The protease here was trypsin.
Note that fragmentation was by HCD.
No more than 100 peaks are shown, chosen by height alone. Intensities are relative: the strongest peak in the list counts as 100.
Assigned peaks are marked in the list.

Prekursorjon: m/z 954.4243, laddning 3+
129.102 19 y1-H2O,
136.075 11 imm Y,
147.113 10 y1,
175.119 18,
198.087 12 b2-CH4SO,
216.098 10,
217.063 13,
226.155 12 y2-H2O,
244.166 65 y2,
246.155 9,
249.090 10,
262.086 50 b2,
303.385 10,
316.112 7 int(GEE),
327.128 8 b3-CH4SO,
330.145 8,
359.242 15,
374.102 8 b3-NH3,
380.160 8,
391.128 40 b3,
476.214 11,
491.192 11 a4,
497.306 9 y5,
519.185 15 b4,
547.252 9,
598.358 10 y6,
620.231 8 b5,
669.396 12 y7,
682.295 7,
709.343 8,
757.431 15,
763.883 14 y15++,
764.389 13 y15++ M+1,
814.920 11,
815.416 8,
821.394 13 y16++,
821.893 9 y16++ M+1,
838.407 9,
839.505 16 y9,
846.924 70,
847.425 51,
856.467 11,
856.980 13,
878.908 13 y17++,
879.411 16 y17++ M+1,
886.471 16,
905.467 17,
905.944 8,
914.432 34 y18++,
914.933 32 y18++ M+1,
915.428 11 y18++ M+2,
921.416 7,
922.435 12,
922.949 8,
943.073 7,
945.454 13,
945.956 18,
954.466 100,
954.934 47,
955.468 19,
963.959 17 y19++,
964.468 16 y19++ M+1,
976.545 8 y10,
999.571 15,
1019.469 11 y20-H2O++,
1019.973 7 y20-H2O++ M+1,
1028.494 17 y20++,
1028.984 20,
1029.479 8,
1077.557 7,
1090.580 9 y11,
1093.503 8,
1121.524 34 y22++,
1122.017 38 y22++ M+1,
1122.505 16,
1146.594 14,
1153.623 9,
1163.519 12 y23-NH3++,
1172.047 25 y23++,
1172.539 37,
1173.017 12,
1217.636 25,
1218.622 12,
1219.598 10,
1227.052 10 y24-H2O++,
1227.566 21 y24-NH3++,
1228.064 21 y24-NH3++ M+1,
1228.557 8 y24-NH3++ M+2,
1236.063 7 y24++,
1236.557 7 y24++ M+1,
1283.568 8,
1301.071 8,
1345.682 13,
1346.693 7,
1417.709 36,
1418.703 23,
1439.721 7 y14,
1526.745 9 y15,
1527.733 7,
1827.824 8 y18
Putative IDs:
* M[Oxidation]NEQTGEEVADDSGYENHGLATGPVPK: 99%
Mods: oxidation on M1; Elemental formula: C118H181N33O48S; Calculated mass: 2860.2457 Da; Error: +1.9 ppm; Bonds covered: 19 of 26; Observed mass: 2860.251 Da; Residues the ladder does not order: M1-N2, G6-E7, G14-E16, G19-L20, G23-V25